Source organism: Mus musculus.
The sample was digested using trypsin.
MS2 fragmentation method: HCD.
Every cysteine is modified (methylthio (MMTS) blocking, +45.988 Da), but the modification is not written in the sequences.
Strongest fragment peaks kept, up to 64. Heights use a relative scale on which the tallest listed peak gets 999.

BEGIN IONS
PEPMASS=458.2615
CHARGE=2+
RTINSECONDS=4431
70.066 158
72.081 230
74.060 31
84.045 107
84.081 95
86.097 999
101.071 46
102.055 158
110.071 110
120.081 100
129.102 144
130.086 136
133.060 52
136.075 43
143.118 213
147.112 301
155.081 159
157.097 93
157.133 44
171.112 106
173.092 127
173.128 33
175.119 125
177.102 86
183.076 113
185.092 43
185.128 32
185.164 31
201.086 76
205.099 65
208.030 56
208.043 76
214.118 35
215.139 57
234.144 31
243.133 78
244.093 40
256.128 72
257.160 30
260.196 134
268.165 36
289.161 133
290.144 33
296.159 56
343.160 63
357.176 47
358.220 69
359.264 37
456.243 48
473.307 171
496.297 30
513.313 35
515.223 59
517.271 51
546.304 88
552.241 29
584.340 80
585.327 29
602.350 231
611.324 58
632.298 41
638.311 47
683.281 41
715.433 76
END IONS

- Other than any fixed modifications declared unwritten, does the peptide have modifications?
  No.

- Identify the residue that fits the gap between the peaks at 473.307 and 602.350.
  Between the peaks lies a gap of 129.043, matching glutamate (E), for which the residue mass is 129.043.

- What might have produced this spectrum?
  EALENVIK - 99%

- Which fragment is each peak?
  72.081 [immonium V], 84.045 [immonium E-H2O], 84.081 [immonium K-NH3], 86.097 [immonium L/I], 102.055 [a1], 129.102 [y1-H2O], 130.086 [y1-NH3], 147.112 [y1], 157.133 [int. AL-CO], 173.092 [a2], 183.076 [b2-H2O], 185.128 [int. AL], 201.086 [b2], 214.118 [int. NV], 215.139 [int. LE-CO], 243.133 [int. LE], 244.093 [int. EN], 260.196 [y2], 296.159 [b3-H2O], 343.160 [int. ENV], 357.176 [int. LEN], 358.220 [y6(2+)], 359.264 [y3], 456.243 [int. LENV], 473.307 [y4], 584.340 [y5-H2O], 585.327 [y5-NH3], 602.350 [y5], 638.311 [b6-H2O], 715.433 [y6]

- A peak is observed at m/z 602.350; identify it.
  The ion at m/z 602.350 is y5, corresponding to the last 5 residues (ENVIK), charge 1+.

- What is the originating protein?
  HEAT repeat-containing protein 1 (Heatr1, G3X9B1), residues 642 to 649.

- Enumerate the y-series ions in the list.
  y1, y2, y3, y4, y5 and y6.